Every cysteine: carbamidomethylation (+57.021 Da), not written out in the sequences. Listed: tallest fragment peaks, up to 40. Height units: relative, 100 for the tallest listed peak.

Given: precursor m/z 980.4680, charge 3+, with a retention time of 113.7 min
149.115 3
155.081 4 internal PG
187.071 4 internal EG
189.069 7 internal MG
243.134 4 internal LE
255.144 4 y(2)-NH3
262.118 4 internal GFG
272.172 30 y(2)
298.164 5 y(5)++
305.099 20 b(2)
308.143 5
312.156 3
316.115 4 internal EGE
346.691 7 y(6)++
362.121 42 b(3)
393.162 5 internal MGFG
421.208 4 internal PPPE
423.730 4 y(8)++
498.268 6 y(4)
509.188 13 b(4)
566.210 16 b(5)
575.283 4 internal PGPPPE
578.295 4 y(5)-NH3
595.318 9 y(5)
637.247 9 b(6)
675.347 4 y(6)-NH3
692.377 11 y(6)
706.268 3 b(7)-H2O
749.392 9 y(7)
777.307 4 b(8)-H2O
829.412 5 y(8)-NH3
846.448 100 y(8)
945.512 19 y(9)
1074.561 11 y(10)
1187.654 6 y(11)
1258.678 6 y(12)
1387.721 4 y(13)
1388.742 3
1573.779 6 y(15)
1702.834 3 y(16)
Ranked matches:
1. [+42.0106]-MMGFGASALESIEGEEALEVPGPPPEPR | 0.99
Elemental formula: C128H199N31O44S2; Calculated mass: 2938.3729 Da; Intensity explained: 97%; Taxon: Mus musculus; Measured neutral mass: 2938.382 Da; Order taken from the database: M1-M2, S7-I12, G14-E15, P25-E26, P27-R28

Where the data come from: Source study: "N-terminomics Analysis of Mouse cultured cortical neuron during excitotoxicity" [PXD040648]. Sampled organism(s): Mus musculus. Experimental condition: strain: C57BL/6; material: primary cortical neurons (embryonic, 7 days in vitro); medium: neurobasal medium with B27; extract: N-terminal peptide enrichment (TAILS); fraction: fraction 2. Cleaved with trypsin. Fragment spectra were generated by HCD and measured on LTQ Orbitrap.